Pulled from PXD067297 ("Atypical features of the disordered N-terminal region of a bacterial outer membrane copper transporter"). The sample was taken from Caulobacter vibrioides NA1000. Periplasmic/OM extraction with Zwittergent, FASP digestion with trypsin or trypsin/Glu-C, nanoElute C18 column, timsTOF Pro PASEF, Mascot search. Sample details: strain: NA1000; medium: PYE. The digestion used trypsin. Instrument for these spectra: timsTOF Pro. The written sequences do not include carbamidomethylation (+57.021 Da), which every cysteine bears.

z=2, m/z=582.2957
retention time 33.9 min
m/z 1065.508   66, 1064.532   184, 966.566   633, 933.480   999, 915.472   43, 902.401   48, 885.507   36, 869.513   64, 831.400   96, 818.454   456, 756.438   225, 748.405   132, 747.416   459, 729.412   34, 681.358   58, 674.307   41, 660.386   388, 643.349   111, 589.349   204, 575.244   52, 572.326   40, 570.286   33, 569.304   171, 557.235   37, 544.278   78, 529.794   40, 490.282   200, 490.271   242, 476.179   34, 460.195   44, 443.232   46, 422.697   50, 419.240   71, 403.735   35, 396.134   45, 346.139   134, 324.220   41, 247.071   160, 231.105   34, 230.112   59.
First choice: VMDASAVALMR
Confidence in the match: 0.99
Error: -6.0 ppm | Share of listed intensity explained: 59% | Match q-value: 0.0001 | Source protein: Uridylate kinase (pyrH, Q9A705) | Residues: 200-210 | Protein's organism: Caulobacter vibrioides | Precursor neutral mass: 1162.577 Da
Fragment matches: 230.112 [internal ASA], 346.139 [b3], 419.240 [y3], 490.282 [y4], 557.235 [b6-18], 572.326 [y5-17], 575.244 [b6], 589.349 [y5], 643.349 [y6-17], 660.386 [y6], 674.307 [b7], 729.412 [y7-18], 747.416 [y7], 818.454 [y8], 915.472 [y9-18], 933.480 [y9], 1064.532 [y10]